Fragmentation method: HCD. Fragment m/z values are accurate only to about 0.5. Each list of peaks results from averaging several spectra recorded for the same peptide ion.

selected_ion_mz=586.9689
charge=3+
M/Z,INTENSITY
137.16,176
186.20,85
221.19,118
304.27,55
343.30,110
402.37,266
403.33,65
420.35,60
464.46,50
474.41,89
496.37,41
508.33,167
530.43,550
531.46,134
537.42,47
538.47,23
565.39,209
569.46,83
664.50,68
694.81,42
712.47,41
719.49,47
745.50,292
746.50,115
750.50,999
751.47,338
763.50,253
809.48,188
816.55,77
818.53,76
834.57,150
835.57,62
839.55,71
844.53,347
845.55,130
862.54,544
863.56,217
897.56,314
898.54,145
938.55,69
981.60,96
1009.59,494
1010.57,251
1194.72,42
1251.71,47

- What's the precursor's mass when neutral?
  The expression (m/z − 1.00728) × 3 evaluates to 1757.885 Da.

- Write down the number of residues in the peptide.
  18 residues.

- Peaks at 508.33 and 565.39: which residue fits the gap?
  With a residue mass of 57.02, glycine (G) matches the gap of 57.06.

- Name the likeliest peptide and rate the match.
  AVAEHGPTVFYGGAVGAR
Conf.: confident

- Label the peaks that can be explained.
    186.20 b4^2
  343.30 a4
  402.37 y4
  403.33 y4 13C
  496.37 b10-H2O^2
  508.33 b5
  530.43 y6
  531.46 y6 13C
  537.42 a6
  565.39 b6
  569.46 y7-H2O
  694.81 y14^2
  745.50 b8-H2O
  746.50 b8-H2O 13C
  750.50 y8
  751.47 y8 13C
  763.50 b8
  834.57 a9
  844.53 y17^2
  862.54 b9
  863.56 b9 13C
  897.56 y9
  898.54 y9 13C
  981.60 a10
  1009.59 b10
  1010.57 b10 13C
  1194.72 y12
  1251.71 y13

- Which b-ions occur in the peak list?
  b4, b5, b6, b8, b9 and b10.

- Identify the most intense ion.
  The signal at m/z 750.50 is annotated y8: the last 8 residues (YGGAVGAR), charge 1+.

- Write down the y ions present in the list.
  y4, y6, y8, y9, y12, y13, y14 and y17.